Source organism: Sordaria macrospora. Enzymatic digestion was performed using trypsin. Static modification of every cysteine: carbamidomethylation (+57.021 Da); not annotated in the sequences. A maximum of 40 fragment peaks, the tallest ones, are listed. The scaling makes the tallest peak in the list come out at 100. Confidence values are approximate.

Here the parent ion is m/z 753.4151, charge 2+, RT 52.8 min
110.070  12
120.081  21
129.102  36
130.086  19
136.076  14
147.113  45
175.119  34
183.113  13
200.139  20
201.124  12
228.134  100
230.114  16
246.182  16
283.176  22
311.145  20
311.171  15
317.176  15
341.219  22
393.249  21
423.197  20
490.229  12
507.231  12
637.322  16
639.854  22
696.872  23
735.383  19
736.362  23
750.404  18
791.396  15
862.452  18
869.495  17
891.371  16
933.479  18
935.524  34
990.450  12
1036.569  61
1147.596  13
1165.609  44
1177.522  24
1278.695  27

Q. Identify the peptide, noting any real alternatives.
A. INLETGKIEDFVK
Est. probability: 99%
Lower-ranked matches: none close

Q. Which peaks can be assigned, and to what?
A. 120.08 -> imm F, 129.10 -> y1-H2O, 130.09 -> y1-NH3, 147.11 -> y1, 200.14 -> a2, 228.13 -> b2, 246.18 -> y2, 341.22 -> b3, 393.25 -> y3, 637.32 -> y5, 639.85 -> y11++, 696.87 -> y12++, 750.40 -> y6, 935.52 -> y8, 1036.57 -> y9, 1147.60 -> y10-H2O, 1165.61 -> y10, 1278.70 -> y11